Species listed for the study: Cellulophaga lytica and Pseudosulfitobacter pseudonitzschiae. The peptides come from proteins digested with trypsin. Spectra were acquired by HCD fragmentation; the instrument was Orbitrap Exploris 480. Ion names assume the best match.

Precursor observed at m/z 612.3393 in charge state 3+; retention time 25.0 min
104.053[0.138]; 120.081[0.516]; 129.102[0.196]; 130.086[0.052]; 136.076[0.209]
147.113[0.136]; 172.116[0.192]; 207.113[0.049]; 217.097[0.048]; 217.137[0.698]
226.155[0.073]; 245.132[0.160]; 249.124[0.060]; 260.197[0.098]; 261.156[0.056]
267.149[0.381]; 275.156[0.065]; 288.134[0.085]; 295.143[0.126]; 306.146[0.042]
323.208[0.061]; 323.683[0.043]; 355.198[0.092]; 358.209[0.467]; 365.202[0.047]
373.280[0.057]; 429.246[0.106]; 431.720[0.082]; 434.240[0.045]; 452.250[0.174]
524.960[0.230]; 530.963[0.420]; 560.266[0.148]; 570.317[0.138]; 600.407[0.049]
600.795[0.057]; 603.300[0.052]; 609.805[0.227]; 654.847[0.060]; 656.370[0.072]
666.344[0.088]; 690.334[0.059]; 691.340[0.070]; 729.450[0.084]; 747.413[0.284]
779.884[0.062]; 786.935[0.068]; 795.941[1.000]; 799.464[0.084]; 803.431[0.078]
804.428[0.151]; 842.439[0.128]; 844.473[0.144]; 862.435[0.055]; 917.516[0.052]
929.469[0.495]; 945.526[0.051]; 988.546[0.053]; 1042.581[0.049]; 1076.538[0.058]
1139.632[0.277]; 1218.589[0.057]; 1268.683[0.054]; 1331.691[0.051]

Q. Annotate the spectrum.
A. 147.113 = y1 +K, 260.197 = y2 +L, 373.280 = y3 +I, 600.407 = y5 +QV, 729.450 = y6 +E, 844.473 = y7 +D, 945.526 = y8 +T, 1042.581 = y9 +P, 1139.632 = y10 +P, 570.317 = y10^2, 1268.683 = y11 +E, 747.413 = y13^2 +PK, 795.941 = y14^2 +P, 530.963 = y14^3, 245.132 = b2 +ML, 129.102 = y1-18, 130.086 = y1-17, 786.935 = y14-18^2, 217.137 = a2, 323.208 = int(PPK), 355.198 = int(PKE), 452.250 = int(PPKE), 104.053 = imm(M)

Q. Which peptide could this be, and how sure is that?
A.
  MLPPKEPPTDEQVILK | secure, 99%
Further peaks fit a co-eluting peptide: FFSGENLAPGGK [z=2] - 261.156 = y3, 295.143 = b2, 358.209 = y4, 429.246 = y5, 656.370 = y7, 842.439 = y9, 929.469 = y10, 1076.538 = y11